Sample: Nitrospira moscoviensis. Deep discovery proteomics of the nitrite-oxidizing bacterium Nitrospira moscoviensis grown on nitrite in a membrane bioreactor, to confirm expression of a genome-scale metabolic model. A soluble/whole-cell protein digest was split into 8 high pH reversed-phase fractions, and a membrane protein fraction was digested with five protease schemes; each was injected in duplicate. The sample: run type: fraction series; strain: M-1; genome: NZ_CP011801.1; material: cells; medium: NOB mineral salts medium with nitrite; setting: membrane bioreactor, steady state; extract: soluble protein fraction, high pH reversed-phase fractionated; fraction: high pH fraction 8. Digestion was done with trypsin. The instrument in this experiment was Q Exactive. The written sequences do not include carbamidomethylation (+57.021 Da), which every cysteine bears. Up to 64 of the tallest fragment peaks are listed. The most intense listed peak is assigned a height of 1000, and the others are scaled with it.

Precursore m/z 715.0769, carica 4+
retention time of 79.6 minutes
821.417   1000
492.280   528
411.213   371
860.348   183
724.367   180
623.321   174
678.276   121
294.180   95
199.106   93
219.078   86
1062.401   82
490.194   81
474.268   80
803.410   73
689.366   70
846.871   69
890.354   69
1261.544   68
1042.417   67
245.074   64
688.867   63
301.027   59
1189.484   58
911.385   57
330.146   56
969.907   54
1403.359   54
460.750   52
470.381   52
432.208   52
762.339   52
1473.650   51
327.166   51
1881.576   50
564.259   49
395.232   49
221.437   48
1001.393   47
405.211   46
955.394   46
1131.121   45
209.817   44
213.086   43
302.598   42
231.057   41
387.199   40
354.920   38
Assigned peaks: 199.11 [internal PT]; 213.09 [internal PD]; 219.08 [a2]; 245.07 [internal DE]; 294.18 [y2]; 330.15 [internal PTM]; 395.23 [y3]; 411.21 [y7++]; 432.21 [internal KDTS]; 460.75 [y8++]; 474.27 [y4-H2O]; 490.19 [b4]; 492.28 [y4]; 623.32 [y5]; 678.28 [b6]; 724.37 [y6]; 803.41 [y7-H2O]; 821.42 [y7]; 860.35 [b16++]; 890.35 [b8]; 1062.40 [b10]
What it could be:
- DMKDTSPDGDKIGDDEFAVPTMPTFK (0.90)
Modified residues: none
Precursor mass error: -1.7 ppm
Share of listed intensity explained: 72%
Bond coverage: 12 of 25
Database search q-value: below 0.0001
Source protein: Putative dihem cytochrome c (NITMOv2_0741, A0A0K2G990)
Organism: Nitrospira moscoviensis
Precursor neutral mass: 2856.278 Da